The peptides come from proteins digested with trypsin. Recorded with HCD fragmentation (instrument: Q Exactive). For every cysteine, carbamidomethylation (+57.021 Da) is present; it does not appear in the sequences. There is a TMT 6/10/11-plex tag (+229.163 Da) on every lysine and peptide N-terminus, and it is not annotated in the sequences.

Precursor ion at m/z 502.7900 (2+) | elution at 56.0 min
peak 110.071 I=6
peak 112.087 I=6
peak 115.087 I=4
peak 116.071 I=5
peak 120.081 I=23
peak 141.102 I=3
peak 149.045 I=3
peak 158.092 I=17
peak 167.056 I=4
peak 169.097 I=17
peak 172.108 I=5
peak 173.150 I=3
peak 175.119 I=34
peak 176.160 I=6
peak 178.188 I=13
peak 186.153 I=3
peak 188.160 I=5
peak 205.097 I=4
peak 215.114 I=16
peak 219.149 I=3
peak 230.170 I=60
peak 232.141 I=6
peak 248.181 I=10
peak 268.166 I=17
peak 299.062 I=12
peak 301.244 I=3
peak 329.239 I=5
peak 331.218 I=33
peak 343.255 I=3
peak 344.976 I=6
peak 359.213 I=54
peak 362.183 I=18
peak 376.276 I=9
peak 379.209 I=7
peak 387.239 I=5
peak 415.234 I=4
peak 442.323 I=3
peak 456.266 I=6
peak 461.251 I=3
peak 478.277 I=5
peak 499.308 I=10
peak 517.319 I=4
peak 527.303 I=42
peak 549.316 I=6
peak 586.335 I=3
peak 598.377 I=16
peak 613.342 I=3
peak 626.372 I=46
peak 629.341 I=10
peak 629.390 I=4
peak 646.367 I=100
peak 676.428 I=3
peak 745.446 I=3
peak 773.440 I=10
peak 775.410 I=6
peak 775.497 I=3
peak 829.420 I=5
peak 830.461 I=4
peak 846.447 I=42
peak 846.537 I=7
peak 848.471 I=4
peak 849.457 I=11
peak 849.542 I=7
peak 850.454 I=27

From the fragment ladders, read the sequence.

Converting the precursor at m/z 502.7900 (2+) to neutral mass gives 1003.565 Da.

The y-ion series, read from the C-terminus, with a start of 19.018 (water plus a proton):
y1 175.119: +156.101 = R
y2 232.141: +57.022 = G
y3 379.209: +147.068 = F
y4 478.277: +99.068 = V
y5 549.316: +71.039 = A
y6 646.367: +97.051 = P
Going from the last y ion to the whole peptide (MH+): 358.21 = E with the terminal +229.16

With a proton (1.007) as the starting point, the b ladder from the N-terminus reads:
b1 359.213: +358.206 = E with the terminal +229.16
b2 456.266: +97.053 = P
b3 527.303: +71.037 = A
b4 626.372: +99.069 = V
b5 773.440: +147.068 = F
b6 830.461: +57.021 = G
Interval from the last b ion to the full peptide (MH+ less H2O): 156.10 = R

This spectrum was matched to EPAVFGR, which has a computed mass of 1003.565 Da.

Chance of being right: 99%
Fragment ions: 175.119: y1 | 232.141: y2 | 379.209: y3 | 478.277: y4 | 549.316: y5 | 646.367: y6 | 359.213: b1 | 456.266: b2 | 527.303: b3 | 626.372: b4 | 773.440: b5 | 830.461: b6 | 158.092: y1-NH3 | 215.114: y2-NH3 | 362.183: y3-NH3 | 461.251: y4-NH3 | 629.341: y6-NH3 | 331.218: a1 | 499.308: a3 | 598.377: a4 | 745.446: a5 | 141.102: int PA-CO | 169.097: int PA | 205.097: int FG | 268.166: int PAV | 415.234: int PAVF | 112.087: Imm-R-NH3 | 120.081: Imm-F | 230.170: whole tag